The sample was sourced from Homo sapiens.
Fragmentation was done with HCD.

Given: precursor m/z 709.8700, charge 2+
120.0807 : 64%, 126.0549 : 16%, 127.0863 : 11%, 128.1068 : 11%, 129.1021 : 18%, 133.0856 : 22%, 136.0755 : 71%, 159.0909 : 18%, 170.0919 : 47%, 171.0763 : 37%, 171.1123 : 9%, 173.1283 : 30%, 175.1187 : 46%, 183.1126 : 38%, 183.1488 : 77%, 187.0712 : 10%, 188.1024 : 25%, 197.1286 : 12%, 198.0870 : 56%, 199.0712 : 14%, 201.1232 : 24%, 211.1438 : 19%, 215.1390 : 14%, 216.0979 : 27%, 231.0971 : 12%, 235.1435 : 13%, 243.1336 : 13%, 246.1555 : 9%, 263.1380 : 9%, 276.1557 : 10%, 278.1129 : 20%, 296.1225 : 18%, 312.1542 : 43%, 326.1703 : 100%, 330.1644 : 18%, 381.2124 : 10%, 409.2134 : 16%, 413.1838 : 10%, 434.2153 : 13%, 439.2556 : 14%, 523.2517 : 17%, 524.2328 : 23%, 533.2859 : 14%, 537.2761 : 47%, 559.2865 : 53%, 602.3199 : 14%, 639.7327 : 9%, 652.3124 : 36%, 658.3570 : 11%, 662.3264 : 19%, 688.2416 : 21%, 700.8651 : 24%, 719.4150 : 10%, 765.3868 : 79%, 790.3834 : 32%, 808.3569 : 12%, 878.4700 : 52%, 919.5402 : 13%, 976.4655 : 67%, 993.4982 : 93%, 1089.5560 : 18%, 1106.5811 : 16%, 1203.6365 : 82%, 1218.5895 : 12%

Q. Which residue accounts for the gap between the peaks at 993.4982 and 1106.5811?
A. The interval measures 113.0829 and matches leucine or isoleucine (L/I), residue mass 113.0841.

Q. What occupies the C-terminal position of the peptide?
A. Arginine [R].

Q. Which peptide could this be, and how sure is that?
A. QSPIDILDQYAR
Est. probability: 0.99
Lower-ranked matches: none close

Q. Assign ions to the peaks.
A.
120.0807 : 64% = n/a, 126.0549 : 16% = n/a, 127.0863 : 11% = n/a, 128.1068 : 11% = n/a, 129.1021 : 18% = n/a, 133.0856 : 22% = n/a, 136.0755 : 71% = immonium Y, 159.0909 : 18% = n/a, 170.0919 : 47% = n/a, 171.0763 : 37% = n/a, 171.1123 : 9% = n/a, 173.1283 : 30% = n/a, 175.1187 : 46% = y1+, 183.1126 : 38% = n/a, 183.1488 : 77% = int. PI-CO, 187.0712 : 10% = n/a, 188.1024 : 25% = a2+, 197.1286 : 12% = n/a, 198.0870 : 56% = b2-H2O+, 199.0712 : 14% = b2-NH3+, 201.1232 : 24% = n/a, 211.1438 : 19% = int. PI, 215.1390 : 14% = n/a, 216.0979 : 27% = b2+, 231.0971 : 12% = n/a, 235.1435 : 13% = n/a, 243.1336 : 13% = n/a, 246.1555 : 9% = y2+, 263.1380 : 9% = n/a, 276.1557 : 10% = n/a, 278.1129 : 20% = n/a, 296.1225 : 18% = b3-NH3+, 312.1542 : 43% = n/a, 326.1703 : 100% = int. PID, 330.1644 : 18% = n/a, 381.2124 : 10% = n/a, 409.2134 : 16% = n/a, 413.1838 : 10% = n/a, 434.2153 : 13% = n/a, 439.2556 : 14% = int. PIDI, 523.2517 : 17% = b5-H2O+, 524.2328 : 23% = b5-NH3+, 533.2859 : 14% = n/a, 537.2761 : 47% = y4+, 559.2865 : 53% = n/a, 602.3199 : 14% = y10++, 639.7327 : 9% = n/a, 652.3124 : 36% = n/a, 658.3570 : 11% = n/a, 662.3264 : 19% = n/a, 688.2416 : 21% = n/a, 700.8651 : 24% = precursor-H2O++, 719.4150 : 10% = n/a, 765.3868 : 79% = y6+, 790.3834 : 32% = n/a, 808.3569 : 12% = n/a, 878.4700 : 52% = y7+, 919.5402 : 13% = n/a, 976.4655 : 67% = y8-NH3+, 993.4982 : 93% = y8+, 1089.5560 : 18% = y9-NH3+, 1106.5811 : 16% = y9+, 1203.6365 : 82% = y10+, 1218.5895 : 12% = n/a

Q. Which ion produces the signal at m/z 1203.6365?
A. m/z 1203.6365 is labelled y10+, which refers to the last 10 residues (PIDILDQYAR), charge 1+.

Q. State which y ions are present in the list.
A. y1, y2, y4, y6, y7, y8, y9 and y10.

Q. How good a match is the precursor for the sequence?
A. The computed m/z is 709.8673; the error is therefore +3.7 ppm.

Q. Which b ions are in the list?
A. b2.